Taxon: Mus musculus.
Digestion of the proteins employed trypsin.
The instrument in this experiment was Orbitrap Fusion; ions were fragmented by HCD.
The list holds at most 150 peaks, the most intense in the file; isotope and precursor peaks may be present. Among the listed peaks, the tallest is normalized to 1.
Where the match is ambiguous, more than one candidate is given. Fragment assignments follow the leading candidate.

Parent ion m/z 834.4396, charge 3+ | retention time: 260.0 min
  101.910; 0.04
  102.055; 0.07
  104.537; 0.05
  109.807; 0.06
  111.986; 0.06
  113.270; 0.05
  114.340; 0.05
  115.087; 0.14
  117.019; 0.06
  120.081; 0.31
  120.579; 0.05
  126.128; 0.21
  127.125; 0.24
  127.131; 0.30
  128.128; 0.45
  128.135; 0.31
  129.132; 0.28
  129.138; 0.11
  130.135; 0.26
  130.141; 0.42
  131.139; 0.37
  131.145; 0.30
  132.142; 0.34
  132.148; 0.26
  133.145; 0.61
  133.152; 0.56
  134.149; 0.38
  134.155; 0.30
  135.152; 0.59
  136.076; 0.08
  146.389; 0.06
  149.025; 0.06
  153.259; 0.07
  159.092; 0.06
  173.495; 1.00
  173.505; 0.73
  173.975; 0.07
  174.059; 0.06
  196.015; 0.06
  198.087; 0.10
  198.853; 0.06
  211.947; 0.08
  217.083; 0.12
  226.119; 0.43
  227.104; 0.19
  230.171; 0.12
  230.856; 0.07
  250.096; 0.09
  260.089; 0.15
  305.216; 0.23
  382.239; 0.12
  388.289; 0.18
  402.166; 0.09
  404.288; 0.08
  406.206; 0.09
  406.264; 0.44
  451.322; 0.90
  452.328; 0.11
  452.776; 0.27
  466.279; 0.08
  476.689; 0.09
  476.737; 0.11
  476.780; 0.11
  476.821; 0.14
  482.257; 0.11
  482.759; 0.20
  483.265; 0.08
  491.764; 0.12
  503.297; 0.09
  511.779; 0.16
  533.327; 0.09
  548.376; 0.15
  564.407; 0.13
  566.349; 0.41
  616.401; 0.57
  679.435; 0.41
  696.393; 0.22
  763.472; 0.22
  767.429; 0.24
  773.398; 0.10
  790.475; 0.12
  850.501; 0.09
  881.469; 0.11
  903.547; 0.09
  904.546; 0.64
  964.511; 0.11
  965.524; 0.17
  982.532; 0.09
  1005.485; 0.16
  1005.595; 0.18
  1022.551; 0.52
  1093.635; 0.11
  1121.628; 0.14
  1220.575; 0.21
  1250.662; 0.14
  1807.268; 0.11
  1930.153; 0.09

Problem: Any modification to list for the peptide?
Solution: Yes. To be listed: a TMTpro tag on the N-terminus and a TMTpro tag on K17.

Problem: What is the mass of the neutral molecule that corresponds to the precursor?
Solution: 2500.297 Da, which is the difference m/z − 1.00728 multiplied by 3.

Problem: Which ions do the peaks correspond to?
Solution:
451.322 y1 +K(tmtpro)
566.349 y2 +D
679.435 y3 +L
904.546 y5 +PQ
452.776 y5++
1005.595 y6 +T
503.297 y6++
406.264 b1 +(tmtpro)-T
616.401 b3 +PL
763.472 b4 +F
850.501 b5 +S
965.524 b6 +D
1022.551 b7 +G
1121.628 b8 +V
1250.662 b9 +E
217.083 internal DT
226.119 internal PQ
260.089 internal SDG
102.055 imm(E)
120.081 imm(F)
305.216 intact tag
126.128 tag reporter
127.125 tag reporter
127.131 tag reporter
128.128 tag reporter
128.135 tag reporter
129.132 tag reporter
129.138 tag reporter
130.135 tag reporter
130.141 tag reporter
131.139 tag reporter
131.145 tag reporter
132.142 tag reporter
132.148 tag reporter
133.145 tag reporter
133.152 tag reporter
134.149 tag reporter
134.155 tag reporter
135.152 tag reporter
452.328 y1 iso1

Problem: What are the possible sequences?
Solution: (tmtpro)-TPLFSDGVEMDTPQLDK(tmtpro)
ID confidence: almost certain